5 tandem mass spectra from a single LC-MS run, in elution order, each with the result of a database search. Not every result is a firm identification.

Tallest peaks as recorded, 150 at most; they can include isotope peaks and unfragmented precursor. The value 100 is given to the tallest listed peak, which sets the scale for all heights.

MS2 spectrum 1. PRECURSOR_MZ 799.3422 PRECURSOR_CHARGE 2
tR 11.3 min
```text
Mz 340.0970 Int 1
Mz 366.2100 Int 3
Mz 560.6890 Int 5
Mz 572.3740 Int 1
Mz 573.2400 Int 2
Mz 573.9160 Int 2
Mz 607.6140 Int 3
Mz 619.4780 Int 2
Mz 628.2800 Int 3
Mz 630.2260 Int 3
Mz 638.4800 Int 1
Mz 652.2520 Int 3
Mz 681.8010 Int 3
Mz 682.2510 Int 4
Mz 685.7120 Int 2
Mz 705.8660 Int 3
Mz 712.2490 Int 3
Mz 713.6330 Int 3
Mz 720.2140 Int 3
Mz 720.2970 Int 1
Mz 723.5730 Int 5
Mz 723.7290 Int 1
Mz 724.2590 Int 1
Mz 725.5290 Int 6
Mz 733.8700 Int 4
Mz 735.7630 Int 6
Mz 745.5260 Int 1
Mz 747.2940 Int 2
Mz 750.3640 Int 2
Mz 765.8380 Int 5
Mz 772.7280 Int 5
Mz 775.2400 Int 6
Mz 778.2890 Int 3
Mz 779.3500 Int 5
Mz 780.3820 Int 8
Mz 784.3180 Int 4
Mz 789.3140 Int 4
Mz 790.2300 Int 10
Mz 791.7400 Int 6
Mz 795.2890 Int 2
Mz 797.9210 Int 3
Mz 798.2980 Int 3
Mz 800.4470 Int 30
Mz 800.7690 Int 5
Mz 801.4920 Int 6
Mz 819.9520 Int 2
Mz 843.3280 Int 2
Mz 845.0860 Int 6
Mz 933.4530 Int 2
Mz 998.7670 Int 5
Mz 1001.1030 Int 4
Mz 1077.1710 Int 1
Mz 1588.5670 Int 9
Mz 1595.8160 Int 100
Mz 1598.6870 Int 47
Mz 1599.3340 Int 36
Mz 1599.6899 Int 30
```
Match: no reliable match
Precursor neutral mass: 1596.670 Da

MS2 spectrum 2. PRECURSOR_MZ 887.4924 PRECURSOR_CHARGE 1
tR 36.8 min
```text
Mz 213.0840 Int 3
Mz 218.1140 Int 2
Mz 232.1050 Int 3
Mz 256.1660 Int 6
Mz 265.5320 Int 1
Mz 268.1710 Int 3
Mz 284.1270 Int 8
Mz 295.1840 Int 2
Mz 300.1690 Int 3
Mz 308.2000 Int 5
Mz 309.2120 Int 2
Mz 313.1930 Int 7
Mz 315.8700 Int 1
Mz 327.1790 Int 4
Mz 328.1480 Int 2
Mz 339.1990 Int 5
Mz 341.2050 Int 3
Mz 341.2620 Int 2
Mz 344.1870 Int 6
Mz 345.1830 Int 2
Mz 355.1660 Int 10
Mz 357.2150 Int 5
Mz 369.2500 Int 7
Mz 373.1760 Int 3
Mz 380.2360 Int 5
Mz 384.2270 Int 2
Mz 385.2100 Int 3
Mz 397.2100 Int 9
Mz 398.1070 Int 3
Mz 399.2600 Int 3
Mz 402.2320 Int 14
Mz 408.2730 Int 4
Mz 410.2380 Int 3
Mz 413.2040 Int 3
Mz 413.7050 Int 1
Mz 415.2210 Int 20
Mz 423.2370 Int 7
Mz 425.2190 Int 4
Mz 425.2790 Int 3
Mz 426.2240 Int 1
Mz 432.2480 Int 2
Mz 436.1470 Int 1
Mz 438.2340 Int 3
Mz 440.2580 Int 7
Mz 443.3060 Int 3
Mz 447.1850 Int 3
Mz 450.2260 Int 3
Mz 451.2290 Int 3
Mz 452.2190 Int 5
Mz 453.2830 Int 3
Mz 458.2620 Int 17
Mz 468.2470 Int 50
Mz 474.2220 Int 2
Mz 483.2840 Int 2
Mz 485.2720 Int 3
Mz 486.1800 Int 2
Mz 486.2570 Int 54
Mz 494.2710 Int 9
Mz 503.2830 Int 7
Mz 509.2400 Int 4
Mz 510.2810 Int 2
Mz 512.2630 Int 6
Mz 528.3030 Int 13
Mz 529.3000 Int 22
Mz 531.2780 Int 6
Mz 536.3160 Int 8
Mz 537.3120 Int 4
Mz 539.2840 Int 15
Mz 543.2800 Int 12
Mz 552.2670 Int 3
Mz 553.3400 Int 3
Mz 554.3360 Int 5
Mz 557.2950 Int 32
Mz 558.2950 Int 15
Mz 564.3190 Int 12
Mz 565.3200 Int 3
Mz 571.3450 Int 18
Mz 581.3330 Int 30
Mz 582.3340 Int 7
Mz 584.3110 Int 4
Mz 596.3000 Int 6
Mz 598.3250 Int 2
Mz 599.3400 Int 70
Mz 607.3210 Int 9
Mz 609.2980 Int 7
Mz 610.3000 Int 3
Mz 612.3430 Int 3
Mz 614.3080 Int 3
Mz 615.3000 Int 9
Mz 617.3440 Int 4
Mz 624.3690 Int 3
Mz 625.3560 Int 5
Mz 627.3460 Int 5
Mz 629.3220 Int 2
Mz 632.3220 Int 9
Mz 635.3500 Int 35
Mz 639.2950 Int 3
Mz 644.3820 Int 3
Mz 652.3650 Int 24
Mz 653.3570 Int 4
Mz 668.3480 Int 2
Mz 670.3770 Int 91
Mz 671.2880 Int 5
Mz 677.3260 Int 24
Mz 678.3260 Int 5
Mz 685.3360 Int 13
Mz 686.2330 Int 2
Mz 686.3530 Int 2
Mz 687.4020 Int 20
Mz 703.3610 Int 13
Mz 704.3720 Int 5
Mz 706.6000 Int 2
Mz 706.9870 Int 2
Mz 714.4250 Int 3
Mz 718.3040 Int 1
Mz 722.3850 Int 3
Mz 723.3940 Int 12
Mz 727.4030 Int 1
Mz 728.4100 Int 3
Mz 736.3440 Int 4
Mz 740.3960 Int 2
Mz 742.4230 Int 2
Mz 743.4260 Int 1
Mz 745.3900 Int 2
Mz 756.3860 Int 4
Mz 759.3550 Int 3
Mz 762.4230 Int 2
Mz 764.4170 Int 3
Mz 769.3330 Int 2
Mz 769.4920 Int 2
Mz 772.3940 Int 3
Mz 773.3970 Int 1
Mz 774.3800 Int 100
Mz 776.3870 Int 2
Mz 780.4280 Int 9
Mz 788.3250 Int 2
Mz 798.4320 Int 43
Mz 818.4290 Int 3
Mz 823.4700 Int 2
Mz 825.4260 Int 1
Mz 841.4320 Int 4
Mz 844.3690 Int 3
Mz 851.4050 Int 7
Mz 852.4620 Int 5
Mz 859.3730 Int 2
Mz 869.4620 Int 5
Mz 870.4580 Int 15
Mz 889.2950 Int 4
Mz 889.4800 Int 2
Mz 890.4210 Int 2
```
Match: AIATELAQA 98%
Explained intensity: 44% | Precursor neutral mass: 886.485 Da
Ions assigned: 218.1140 = y2 +QA, 402.2320 = y4 +LA, 531.2780 = y5 +E, 632.3220 = y6 +T, 703.3610 = y7 +A, 256.1660 = b3 +AIA, 357.2150 = b4 +T, 486.2570 = b5 +E, 599.3400 = b6 +L, 670.3770 = b7 +A, 798.4320 = b8 +Q, 384.2270 = y4-H2O, 385.2100 = y4-NH3, 614.3080 = y6-H2O, 615.3000 = y6-NH3, 339.1990 = b4-H2O, 468.2470 = b5-H2O, 581.3330 = b6-H2O, 652.3650 = b7-H2O, 780.4280 = b8-H2O, 458.2620 = a5, 571.3450 = a6, 869.4620 = parent-H2O, 870.4580 = parent-NH3, 344.1870 = internal TEL, 415.2210 = internal IATE, 582.3340 = b6-H2O 13C, 653.3570 = b7-H2O 13C, 704.3720 = y7 13C
Apparently also in the isolation window: LPPAGQASF [z=1] - 308.2000 = b3, 452.2190 = y4, 509.2400 = y5, 564.3190 = b6, 635.3500 = b7, 677.3260 = y7, 722.3850 = b8, 774.3800 = y8

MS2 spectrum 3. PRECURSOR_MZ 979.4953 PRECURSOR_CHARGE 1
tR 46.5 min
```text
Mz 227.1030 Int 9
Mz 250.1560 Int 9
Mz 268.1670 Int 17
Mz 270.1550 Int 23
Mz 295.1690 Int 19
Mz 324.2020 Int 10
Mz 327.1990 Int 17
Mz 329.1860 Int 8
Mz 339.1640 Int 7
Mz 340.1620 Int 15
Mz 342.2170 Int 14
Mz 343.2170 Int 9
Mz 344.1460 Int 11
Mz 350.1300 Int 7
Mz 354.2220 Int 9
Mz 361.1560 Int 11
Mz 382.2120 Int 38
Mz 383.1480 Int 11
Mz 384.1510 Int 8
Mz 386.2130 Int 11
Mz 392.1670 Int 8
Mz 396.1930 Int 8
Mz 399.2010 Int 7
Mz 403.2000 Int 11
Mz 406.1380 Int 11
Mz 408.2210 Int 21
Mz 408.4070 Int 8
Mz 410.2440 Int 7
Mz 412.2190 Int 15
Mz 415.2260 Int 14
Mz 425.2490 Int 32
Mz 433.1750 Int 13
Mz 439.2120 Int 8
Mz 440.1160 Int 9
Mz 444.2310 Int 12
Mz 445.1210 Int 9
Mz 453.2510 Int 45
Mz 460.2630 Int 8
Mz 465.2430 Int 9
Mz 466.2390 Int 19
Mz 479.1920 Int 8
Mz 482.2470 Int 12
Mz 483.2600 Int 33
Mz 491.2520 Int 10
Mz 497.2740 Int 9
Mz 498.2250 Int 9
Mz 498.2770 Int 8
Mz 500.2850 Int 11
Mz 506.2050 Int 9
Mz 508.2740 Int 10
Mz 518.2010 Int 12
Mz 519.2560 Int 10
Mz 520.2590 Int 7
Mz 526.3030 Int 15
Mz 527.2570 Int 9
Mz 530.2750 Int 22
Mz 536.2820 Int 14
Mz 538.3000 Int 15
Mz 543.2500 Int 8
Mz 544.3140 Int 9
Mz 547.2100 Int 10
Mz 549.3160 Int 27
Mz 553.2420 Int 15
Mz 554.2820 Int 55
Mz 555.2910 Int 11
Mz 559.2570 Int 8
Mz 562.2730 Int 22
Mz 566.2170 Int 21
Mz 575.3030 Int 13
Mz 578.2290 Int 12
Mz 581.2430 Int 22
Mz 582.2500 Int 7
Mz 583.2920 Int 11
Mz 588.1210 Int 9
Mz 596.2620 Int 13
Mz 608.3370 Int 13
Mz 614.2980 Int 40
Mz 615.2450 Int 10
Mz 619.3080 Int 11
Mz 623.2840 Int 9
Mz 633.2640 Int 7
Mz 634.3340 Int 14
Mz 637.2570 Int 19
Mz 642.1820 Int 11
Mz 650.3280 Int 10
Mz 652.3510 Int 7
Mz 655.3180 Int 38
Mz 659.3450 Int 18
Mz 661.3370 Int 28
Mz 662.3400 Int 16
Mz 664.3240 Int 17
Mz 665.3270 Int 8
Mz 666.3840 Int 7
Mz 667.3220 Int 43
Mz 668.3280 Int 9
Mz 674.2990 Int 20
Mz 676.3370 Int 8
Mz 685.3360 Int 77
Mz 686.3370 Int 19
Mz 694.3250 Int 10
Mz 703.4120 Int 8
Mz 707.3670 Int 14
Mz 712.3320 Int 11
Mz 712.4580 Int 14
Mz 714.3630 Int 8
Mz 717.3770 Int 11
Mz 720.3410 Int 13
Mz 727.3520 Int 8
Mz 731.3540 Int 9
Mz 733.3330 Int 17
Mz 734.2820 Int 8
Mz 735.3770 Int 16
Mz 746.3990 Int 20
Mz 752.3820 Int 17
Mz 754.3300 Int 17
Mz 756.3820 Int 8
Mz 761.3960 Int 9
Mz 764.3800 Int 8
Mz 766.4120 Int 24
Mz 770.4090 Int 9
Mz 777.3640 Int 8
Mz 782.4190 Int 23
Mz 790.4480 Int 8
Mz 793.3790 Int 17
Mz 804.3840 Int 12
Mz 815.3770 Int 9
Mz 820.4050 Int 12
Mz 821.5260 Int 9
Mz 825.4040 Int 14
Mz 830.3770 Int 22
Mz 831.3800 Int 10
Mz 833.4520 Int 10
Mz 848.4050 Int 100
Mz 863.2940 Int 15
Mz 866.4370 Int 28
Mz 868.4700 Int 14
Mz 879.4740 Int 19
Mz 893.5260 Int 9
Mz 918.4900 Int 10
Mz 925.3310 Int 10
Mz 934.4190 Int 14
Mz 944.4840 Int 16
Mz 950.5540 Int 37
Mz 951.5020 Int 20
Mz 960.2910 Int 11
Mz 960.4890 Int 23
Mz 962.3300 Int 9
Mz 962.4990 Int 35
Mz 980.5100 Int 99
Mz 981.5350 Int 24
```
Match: APVGQTMYL 95%
Explained intensity: 29% | Precursor neutral mass: 978.488 Da
Ions assigned: 295.1690 = y2 +YL, 527.2570 = y4 +TM, 655.3180 = y5 +Q, 712.3320 = y6 +G, 268.1670 = b3 +APV, 453.2510 = b5 +GQ, 554.2820 = b6 +T, 685.3360 = b7 +M, 848.4050 = b8 +Y, 694.3250 = y6-H2O, 793.3790 = y7-H2O, 536.2820 = b6-H2O, 667.3220 = b7-H2O, 830.3770 = b8-H2O, 425.2490 = a5, 526.3030 = a6, 820.4050 = a8, 361.1560 = internal QTM, 382.2120 = internal PVGQ, 483.2600 = internal PVGQT, 614.2980 = internal PVGQTM, 555.2910 = b6 13C, 668.3280 = b7-H2O 13C, 686.3370 = b7 13C, 831.3800 = b8-H2O 13C

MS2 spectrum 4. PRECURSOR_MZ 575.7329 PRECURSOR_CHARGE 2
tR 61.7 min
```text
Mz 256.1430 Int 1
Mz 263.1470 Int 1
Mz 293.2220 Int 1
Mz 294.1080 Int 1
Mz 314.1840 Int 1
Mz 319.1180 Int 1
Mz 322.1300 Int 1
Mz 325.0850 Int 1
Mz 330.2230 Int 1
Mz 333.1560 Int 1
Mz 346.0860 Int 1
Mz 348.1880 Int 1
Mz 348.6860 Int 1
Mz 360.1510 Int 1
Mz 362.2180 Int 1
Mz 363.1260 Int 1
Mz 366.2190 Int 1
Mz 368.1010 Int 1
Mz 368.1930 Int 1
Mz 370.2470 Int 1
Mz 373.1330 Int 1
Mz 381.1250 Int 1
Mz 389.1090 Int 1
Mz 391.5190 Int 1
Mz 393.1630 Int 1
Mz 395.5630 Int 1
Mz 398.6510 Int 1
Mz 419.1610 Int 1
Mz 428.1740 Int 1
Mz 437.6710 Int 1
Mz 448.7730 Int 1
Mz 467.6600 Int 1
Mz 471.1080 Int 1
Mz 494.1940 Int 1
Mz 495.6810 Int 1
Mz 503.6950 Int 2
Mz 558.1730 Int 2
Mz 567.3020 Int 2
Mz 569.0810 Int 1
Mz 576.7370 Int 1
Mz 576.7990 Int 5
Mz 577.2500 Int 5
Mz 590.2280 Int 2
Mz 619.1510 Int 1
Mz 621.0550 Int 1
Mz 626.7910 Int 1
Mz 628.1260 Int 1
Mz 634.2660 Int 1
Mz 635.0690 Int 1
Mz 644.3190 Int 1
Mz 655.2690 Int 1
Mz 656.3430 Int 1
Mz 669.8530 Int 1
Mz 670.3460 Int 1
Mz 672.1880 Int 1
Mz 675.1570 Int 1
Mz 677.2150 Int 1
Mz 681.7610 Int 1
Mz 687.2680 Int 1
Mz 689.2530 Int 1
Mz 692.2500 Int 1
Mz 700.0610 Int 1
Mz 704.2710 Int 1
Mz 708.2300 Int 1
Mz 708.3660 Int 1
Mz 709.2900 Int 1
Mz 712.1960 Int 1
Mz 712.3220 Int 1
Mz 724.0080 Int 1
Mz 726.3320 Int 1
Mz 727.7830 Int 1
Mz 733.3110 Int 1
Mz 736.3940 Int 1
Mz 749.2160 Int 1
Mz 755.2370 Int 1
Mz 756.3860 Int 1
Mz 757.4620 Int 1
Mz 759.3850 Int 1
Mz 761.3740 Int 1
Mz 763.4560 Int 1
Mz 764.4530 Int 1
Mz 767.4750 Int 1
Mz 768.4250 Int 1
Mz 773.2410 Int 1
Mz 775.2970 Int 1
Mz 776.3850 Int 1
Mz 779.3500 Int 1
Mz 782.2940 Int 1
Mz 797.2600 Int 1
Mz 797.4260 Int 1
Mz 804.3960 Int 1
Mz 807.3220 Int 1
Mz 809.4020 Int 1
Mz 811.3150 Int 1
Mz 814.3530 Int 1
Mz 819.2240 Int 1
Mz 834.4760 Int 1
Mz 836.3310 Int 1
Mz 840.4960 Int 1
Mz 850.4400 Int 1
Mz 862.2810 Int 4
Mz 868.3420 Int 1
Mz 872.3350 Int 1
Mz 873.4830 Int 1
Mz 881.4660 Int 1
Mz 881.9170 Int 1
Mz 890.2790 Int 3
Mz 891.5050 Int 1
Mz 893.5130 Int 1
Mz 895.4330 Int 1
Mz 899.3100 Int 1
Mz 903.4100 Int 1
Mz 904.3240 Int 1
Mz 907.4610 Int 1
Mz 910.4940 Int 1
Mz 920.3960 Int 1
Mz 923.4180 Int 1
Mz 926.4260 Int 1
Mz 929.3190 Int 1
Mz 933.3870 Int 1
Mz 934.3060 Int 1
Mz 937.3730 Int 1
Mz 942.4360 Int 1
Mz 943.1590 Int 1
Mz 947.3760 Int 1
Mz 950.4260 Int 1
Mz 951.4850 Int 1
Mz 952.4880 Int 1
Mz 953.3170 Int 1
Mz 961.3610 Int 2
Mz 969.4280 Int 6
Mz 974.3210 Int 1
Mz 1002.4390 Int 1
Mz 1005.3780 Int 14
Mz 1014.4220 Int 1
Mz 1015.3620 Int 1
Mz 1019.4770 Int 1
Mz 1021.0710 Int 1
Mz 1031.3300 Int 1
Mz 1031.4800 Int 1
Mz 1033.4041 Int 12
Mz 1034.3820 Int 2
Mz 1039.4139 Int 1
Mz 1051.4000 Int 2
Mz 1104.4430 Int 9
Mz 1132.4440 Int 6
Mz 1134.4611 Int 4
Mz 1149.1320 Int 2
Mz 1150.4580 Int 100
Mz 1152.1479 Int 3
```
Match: none found
Precursor neutral mass: 1149.451 Da

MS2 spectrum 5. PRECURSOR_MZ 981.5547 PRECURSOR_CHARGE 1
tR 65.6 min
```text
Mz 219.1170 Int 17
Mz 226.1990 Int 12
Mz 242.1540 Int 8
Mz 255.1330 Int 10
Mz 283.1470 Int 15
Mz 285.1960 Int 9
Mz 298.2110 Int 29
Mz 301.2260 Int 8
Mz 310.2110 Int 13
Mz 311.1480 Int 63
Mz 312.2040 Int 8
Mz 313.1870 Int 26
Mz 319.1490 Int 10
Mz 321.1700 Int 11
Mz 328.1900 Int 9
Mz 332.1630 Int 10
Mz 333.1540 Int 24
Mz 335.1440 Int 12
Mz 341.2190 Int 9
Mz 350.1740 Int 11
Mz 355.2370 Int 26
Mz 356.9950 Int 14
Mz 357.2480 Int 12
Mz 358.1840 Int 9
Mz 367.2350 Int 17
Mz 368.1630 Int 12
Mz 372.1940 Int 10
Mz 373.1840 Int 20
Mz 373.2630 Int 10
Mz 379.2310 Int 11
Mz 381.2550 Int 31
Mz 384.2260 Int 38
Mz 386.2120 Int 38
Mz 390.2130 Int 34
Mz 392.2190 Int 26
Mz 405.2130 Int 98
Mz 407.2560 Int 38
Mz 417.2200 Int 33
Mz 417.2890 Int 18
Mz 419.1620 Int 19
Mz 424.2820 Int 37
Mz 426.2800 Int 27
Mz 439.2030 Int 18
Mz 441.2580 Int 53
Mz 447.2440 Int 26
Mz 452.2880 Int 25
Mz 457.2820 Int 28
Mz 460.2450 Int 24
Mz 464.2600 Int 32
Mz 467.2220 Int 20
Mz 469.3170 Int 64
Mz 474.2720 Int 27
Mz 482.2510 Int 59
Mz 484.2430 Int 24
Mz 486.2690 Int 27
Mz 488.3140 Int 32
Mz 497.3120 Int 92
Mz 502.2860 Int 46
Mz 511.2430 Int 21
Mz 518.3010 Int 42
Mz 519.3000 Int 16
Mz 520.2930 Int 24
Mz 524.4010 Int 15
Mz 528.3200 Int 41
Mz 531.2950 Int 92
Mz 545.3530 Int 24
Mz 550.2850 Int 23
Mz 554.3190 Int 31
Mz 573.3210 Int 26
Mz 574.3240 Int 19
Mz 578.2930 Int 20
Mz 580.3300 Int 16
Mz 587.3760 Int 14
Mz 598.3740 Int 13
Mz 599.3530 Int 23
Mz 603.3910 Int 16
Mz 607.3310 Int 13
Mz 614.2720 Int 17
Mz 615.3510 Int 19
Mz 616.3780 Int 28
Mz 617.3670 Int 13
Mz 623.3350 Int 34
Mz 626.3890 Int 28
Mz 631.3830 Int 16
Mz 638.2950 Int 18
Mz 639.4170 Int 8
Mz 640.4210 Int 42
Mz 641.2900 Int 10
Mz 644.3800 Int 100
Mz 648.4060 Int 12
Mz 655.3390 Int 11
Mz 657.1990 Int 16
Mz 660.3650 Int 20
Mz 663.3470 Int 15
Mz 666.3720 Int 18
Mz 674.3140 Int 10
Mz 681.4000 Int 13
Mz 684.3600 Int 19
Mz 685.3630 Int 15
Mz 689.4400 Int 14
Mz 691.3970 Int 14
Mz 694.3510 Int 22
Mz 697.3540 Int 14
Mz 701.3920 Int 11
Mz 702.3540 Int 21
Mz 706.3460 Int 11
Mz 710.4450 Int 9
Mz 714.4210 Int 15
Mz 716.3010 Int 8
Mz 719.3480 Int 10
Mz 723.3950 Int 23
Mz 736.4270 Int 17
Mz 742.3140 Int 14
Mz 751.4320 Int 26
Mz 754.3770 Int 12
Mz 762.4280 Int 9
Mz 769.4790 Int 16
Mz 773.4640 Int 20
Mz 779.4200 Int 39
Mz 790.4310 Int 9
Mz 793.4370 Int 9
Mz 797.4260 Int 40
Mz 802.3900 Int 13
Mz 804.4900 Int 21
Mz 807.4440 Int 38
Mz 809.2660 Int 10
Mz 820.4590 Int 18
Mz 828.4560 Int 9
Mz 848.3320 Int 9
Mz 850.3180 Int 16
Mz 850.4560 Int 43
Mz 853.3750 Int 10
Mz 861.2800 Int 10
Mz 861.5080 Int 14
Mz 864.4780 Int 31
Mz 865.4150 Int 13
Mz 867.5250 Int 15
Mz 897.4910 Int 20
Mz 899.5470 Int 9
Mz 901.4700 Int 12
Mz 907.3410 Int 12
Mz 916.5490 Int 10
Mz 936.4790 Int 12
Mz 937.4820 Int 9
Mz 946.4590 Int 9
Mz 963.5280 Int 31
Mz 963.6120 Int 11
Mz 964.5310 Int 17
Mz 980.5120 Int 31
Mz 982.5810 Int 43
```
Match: ALLGAAFYGV 95%
Explained intensity: 16% | Precursor neutral mass: 980.547 Da
Ions assigned: 797.4260 = y8, 298.2110 = b3 +ALL, 355.2370 = b4 +G, 426.2800 = b5 +A, 497.3120 = b6 +A, 644.3800 = b7 +F, 807.4440 = b8 +Y, 864.4780 = b9 +G, 469.3170 = a6, 616.3780 = a7, 963.5280 = parent-H2O, 964.5310 = parent-H2O 13C

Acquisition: In terms of species, the sample is from Homo sapiens. Experimental condition: material: pancreatic islets; clinical group: non-diabetic donor; treatment: none (untreated); extract: HLA class I-bound peptides (W6/32 immunoprecipitation). No protease was added before measurement. The data come from timsTOF SCP.